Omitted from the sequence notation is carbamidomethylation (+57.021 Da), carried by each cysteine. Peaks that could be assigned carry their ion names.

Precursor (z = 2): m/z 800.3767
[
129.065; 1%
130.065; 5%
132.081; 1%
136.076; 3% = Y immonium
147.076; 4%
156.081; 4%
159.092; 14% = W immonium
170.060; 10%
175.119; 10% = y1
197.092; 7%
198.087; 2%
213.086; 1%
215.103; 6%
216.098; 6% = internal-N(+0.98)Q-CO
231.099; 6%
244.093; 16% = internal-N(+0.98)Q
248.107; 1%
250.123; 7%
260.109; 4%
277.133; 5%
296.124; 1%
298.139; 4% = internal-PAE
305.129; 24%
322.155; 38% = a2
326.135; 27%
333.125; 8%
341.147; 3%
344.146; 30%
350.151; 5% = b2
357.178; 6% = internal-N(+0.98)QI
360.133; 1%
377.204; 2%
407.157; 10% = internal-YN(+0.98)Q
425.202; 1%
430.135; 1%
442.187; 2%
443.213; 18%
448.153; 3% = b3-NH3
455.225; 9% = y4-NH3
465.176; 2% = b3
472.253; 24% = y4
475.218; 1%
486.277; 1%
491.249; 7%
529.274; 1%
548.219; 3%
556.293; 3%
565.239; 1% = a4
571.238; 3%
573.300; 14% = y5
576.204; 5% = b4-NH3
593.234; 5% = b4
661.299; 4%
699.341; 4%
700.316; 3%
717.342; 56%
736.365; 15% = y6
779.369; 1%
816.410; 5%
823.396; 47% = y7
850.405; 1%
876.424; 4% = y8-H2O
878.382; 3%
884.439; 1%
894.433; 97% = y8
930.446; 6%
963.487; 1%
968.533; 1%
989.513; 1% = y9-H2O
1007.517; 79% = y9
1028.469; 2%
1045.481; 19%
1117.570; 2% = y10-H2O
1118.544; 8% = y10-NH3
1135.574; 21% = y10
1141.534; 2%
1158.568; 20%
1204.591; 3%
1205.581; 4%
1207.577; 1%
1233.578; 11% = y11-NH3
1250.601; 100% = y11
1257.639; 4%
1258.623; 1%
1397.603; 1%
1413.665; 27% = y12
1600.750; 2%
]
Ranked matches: {"WYN(+0.98)QIASYTPAER": "99%"}
Modified residues: deamidation on N3 | Chemical formula: C73H102N18O23 | Mass error: +1.5 ppm | Bond coverage: 10 of 12 | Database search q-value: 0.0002 | Protein: Elongation factor 1-beta' (LOC113507643, A0A7E5WZM8) | Organism: Trichoplusia ni | Neutral mass: 1598.739 Da

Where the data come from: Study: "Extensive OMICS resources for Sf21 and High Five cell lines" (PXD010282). Species in the dataset: Spodoptera frugiperda and Trichoplusia ni. Recorded for this sample: strain: High Five; material: cells; extract: tryptic peptides, high pH reversed-phase prefractionated; method: MaxQuant Andromeda peak list, HCD FTMS. Digestion enzyme: trypsin. Fragment m/z values are singly charged equivalents where a charge could be assigned, and as recorded otherwise.